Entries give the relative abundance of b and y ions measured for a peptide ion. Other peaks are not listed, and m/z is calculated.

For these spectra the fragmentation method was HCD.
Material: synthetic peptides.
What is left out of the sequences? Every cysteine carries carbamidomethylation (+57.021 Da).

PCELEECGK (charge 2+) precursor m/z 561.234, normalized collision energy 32
147.113	100	y1
204.134	200	y2
258.091	519	b2
364.165	490	y3
387.133	320	b3
493.208	280	y4
500.217	130	b4
512.707	130	y8++
622.250	320	y5
629.260	110	b5
735.334	470	y6
758.303	60	b6
864.377	719	y7
918.333	10	b7
975.355	30	b8
1024.407	999	y8

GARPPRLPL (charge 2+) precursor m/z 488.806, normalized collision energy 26
129.066	61	b2
229.155	439	y2
285.167	621	b3
318.190	244	b6++
342.239	61	y3
346.726	207	y6++
374.732	305	b7++
423.259	61	b8++
424.777	37	y7++
498.340	12	y4
595.393	49	y5
635.374	49	b6
692.445	999	y6

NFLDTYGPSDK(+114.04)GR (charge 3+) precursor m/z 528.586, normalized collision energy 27
175.119	30	y1
232.140	90	y2
237.643	10	y3++
262.119	330	b2
295.156	10	y4++
375.203	150	b3
387.199	529	y6++
415.709	420	y7++
474.278	170	y3
490.230	20	b4
497.241	370	y8++
547.765	270	y9++
589.305	160	y4
591.277	60	b5
605.278	509	y10++
661.820	559	y11++
676.337	240	y5
735.355	70	y12++
773.390	639	y6
811.362	20	b7
830.411	999	y7
993.475	160	y8
1094.522	60	y9
1209.549	40	y10

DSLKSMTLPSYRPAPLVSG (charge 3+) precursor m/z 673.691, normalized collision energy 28
163.071	559	y2
262.140	60	y3
444.245	10	b4
472.277	30	y5
531.277	30	b5
572.311	30	y11++
662.318	30	b6
690.353	40	b12++
763.365	50	b7
774.398	350	b14++
822.924	30	b15++
876.450	130	b8
879.466	999	b16++
929.001	579	b17++
1046.563	10	y10
1143.616	30	y11

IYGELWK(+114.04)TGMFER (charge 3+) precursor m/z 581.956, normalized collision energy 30
175.119	90	y1
277.155	150	b2
304.162	80	y2
334.176	40	b3
370.673	10	y6++
451.230	150	y3
463.219	160	b4
491.742	120	y7++
582.270	110	y4
584.782	310	y8++
639.292	519	y5
641.324	150	y9++
705.845	50	y10++
734.356	220	y11++
740.340	999	y6
762.382	40	b6
815.888	300	y12++
982.477	450	y7
1168.557	200	y8
1281.641	40	y9

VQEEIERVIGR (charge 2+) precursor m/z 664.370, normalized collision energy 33
175.119	767	y1
228.134	950	b2
232.140	439	y2
300.701	451	y5++
345.224	280	y3
357.177	317	b3
421.764	634	y7++
442.727	158	b7++
444.293	426	y4
486.219	171	b4
486.285	999	y8++
550.807	317	y9++
599.304	61	b5
600.394	451	y5
614.836	816	y10++
728.346	61	b6
729.437	61	y6
884.447	219	b7
971.563	49	y8
983.516	207	b8
1096.600	292	b9
1100.606	171	y9
1153.621	451	b10

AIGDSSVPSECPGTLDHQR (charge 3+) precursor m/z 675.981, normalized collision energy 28
175.119	20	y1
185.128	130	b2
242.150	30	b3
303.178	20	y2
357.177	30	b4
440.236	70	y3
462.238	80	y8++
542.254	40	y9++
555.263	30	y4
606.775	20	y10++
630.309	10	b7
650.291	40	y11++
668.347	20	y5
698.817	999	y12++
748.352	80	y13++
769.395	20	y6
791.868	50	y14++
826.417	40	y7
835.384	90	y15++
892.897	30	y16++
921.408	290	y17++
923.469	220	y8
1083.500	50	y9
1212.543	20	y10
1299.575	20	y11
1396.627	210	y12